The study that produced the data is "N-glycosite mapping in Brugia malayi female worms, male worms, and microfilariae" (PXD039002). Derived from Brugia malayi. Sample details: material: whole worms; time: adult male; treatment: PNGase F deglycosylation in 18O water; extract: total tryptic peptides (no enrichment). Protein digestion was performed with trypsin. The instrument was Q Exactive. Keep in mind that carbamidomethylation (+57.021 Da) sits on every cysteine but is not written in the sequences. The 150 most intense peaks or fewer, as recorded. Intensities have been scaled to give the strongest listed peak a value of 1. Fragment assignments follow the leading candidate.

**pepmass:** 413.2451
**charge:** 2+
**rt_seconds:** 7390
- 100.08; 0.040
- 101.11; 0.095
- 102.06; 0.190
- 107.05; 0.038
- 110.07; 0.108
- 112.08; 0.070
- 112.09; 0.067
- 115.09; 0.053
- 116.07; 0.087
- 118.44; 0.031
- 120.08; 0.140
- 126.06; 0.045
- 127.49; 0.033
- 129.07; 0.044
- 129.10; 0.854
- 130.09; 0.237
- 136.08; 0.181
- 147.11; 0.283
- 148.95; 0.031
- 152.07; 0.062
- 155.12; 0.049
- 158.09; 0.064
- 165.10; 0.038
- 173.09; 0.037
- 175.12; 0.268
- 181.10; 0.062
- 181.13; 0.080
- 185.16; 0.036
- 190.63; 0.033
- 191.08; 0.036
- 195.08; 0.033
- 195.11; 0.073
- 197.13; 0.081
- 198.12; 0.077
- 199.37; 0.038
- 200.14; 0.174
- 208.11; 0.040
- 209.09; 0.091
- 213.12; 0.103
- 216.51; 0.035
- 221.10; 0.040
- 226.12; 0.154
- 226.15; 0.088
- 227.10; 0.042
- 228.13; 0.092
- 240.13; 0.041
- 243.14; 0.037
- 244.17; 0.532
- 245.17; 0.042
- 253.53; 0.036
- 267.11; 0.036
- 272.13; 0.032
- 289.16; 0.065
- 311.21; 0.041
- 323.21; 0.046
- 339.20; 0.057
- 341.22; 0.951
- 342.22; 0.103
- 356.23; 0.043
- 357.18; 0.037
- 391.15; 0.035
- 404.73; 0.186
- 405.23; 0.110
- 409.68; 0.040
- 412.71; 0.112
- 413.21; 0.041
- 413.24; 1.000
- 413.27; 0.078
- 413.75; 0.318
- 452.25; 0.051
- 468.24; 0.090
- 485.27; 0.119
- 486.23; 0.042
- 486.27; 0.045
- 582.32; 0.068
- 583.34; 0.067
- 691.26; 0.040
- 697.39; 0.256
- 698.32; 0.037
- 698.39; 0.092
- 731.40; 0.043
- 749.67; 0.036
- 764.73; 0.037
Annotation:
147.11	y1
244.17	y2
341.22	y3
583.34	y5
697.39	y6
243.14	b2
356.23	b3
485.27	b4
582.32	b5
129.10	y1-H2O
130.09	y1-NH3
226.15	y2-H2O
323.21	y3-H2O
452.25	y4-H2O
226.12	b2-NH3
339.20	b3-NH3
468.24	b4-NH3
101.11	a1
404.73	precursor-NH3²⁺
413.24	precursor²⁺
195.11	PP internal
200.14	NL-CO internal
209.09	EP-H2O internal
227.10	EP internal
228.13	NL internal
357.18	NLE internal
102.06	immonium E
245.17	y2 13C
342.22	y3 13C
405.23	precursor-NH3²⁺ 13C
413.75	precursor²⁺ 13C
486.27	b4 13C
698.39	y6 13C
Peptide matches:
- KNLEPPK, 0.99
Calculated mass: 824.4756 Da; Matched intensity: 69%; Bond coverage: 6 of 6; Stretches of unproven order: none